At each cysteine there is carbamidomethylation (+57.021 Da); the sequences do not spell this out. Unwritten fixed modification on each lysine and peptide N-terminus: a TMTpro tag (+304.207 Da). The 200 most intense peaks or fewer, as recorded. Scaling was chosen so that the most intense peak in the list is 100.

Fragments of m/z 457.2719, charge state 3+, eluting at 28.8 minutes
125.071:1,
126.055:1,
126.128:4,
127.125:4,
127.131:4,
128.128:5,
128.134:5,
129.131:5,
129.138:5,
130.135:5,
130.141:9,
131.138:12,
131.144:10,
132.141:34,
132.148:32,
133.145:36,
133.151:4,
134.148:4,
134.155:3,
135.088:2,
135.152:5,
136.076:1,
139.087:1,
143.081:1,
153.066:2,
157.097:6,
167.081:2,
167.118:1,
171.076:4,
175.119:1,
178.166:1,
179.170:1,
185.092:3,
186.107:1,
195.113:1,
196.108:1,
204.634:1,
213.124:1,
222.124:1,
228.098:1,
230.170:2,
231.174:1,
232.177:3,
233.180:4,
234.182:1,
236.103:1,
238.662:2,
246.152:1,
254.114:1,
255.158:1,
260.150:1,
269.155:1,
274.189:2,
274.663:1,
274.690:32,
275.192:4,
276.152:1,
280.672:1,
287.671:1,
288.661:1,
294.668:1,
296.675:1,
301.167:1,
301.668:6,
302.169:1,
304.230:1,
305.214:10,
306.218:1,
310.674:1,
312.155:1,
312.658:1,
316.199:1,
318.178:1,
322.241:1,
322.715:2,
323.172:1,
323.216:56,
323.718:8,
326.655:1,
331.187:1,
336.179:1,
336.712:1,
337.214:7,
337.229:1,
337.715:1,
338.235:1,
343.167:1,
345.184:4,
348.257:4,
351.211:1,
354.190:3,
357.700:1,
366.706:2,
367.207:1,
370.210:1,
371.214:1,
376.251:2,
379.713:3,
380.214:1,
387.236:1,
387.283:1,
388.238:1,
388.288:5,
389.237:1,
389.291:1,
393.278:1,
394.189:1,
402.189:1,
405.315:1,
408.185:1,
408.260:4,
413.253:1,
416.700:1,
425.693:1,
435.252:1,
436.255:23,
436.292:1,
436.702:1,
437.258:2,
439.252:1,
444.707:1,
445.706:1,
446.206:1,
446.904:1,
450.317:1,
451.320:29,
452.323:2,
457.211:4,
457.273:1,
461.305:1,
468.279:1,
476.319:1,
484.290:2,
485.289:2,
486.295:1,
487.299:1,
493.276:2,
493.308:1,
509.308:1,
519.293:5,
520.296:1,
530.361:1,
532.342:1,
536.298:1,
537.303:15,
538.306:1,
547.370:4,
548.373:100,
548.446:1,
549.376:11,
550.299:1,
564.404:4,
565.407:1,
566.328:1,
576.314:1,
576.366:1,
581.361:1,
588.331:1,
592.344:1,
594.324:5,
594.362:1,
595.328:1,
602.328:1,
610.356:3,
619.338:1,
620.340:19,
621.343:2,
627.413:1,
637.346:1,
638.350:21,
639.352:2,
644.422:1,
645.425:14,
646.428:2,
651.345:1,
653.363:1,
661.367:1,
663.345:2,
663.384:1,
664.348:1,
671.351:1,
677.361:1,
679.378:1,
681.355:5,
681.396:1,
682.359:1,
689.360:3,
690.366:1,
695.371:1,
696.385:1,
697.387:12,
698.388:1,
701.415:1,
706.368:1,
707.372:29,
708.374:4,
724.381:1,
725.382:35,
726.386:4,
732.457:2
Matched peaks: 126.13: reporter | 127.13: reporter | 127.13: reporter | 128.13: reporter | 128.13: reporter | 129.13: reporter | 129.14: reporter | 130.14: reporter | 130.14: reporter | 131.14: reporter | 131.14: reporter | 132.14: reporter | 132.15: reporter | 133.15: reporter | 133.15: reporter | 134.15: reporter | 134.16: reporter | 135.15: reporter | 157.10: internal SP-CO | 167.08: internal SP-H2O | 167.12: internal PP-CO | 185.09: internal SP | 195.11: internal PP | 274.69: y2^2 | 275.19: y2^2 iso1 | 305.21: intact tag | 306.22: intact tag iso1 | 323.22: y3^2 | 323.72: y3^2 iso1 | 408.26: a1 | 436.26: b1 | 437.26: b1 iso1 | 451.32: y1 | 452.32: y1 iso1 | 457.27: precursor^3 | 509.31: a2 | 519.29: b2-H2O | 520.30: b2-H2O iso1 | 530.36: y2-H2O | 537.30: b2 | 538.31: b2 iso1 | 548.37: y2 | 549.38: y2 iso1 | 610.36: a3 | 620.34: b3-H2O | 621.34: b3-H2O iso1 | 627.41: y3-H2O | 638.35: b3 | 639.35: b3 iso1 | 645.43: y3 | 646.43: y3 iso1 | 697.39: a4 | 698.39: a4 iso1 | 707.37: b4-H2O | 708.37: b4-H2O iso1 | 725.38: b4 | 726.39: b4 iso1 | 732.46: y4
Plausible peptides: {"MTTSPPK": "98%"}
Modified residues: only the fixed ones
Matched intensity: 80%
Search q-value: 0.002
Measured neutral mass: 1368.794 Da
Order not shown by the fragments: none

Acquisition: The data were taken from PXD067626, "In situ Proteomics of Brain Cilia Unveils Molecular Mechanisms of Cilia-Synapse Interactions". Sample organism: Mus musculus. Experimental condition: extract: streptavidin-enriched biotinylated proteins; fraction: fraction 8. Proteins were proteolysed with trypsin. Tandem mass spectra were obtained by HCD.